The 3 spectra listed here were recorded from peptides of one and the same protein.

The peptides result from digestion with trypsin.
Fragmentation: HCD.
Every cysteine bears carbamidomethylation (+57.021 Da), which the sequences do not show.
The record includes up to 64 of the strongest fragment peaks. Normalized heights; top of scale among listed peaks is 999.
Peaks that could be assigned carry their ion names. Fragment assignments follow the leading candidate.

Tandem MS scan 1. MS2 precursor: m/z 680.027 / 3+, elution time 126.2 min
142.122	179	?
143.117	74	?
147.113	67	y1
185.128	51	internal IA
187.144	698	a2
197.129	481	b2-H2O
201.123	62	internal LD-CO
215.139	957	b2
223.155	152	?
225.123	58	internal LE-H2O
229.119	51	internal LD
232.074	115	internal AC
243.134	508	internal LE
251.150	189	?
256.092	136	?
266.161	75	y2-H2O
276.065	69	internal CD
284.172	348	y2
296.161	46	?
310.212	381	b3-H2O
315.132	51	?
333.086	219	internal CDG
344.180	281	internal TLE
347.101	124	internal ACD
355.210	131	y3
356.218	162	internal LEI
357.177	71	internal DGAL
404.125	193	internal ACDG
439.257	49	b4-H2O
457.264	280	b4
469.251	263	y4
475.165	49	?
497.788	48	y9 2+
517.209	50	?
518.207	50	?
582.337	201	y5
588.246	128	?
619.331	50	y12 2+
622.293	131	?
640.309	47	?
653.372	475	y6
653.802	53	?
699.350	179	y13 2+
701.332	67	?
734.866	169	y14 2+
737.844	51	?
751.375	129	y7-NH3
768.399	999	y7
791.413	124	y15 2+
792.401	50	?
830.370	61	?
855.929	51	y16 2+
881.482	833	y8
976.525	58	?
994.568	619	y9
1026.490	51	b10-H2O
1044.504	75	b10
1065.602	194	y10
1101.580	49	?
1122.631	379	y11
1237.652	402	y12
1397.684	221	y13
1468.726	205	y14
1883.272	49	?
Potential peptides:
1. ITLEIACDGALLDALNAHK, probability 99%

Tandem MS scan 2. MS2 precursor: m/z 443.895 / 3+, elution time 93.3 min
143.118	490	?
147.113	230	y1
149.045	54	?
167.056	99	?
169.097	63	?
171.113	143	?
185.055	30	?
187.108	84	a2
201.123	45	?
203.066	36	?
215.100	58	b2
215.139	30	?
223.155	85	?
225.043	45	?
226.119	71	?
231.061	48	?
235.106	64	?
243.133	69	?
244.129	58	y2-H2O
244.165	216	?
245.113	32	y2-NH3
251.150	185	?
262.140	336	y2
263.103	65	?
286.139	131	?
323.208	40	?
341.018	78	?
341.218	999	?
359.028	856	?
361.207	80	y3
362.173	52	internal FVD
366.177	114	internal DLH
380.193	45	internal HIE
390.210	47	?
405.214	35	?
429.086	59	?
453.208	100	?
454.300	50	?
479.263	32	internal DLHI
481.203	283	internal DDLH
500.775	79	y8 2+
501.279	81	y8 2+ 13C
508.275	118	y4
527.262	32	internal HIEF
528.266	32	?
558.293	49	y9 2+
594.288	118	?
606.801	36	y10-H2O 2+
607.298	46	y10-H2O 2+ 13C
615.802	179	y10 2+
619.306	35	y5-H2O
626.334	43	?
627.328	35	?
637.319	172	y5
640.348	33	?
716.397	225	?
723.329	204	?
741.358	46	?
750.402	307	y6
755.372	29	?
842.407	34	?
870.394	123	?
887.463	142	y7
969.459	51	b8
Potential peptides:
1. VDDLHIEFVDK, probability 99%

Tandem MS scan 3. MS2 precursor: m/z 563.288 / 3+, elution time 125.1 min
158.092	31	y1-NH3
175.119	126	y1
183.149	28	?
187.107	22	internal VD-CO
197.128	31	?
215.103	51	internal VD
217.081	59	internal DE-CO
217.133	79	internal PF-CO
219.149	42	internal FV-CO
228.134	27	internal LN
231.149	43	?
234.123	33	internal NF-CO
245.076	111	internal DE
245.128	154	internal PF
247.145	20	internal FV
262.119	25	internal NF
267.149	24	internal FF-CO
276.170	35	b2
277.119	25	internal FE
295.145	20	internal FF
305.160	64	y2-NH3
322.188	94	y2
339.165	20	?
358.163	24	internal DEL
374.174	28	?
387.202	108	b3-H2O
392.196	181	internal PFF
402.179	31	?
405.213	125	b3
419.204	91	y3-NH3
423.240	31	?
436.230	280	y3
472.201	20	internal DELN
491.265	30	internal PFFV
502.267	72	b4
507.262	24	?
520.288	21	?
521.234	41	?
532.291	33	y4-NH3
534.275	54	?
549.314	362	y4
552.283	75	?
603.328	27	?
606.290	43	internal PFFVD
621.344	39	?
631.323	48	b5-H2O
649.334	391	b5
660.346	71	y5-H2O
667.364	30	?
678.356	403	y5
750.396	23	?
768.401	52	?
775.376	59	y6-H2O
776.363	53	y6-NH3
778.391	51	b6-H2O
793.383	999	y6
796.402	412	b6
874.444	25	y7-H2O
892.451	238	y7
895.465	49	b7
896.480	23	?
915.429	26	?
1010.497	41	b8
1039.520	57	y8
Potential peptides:
1. KFEPFFVDELNFR, probability 99%

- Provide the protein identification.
  Isoleucine--tRNA ligase (ileS, Q6MKX0, Bdellovibrio bacteriovorus).

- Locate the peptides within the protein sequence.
  VDDLHIEFVDK (498-508), KFEPFFVDELNFR (855-867), ITLEIACDGALLDALNAHK (993-1011).

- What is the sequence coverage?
  They cover 4% of the protein, 43 of its 1056 residues.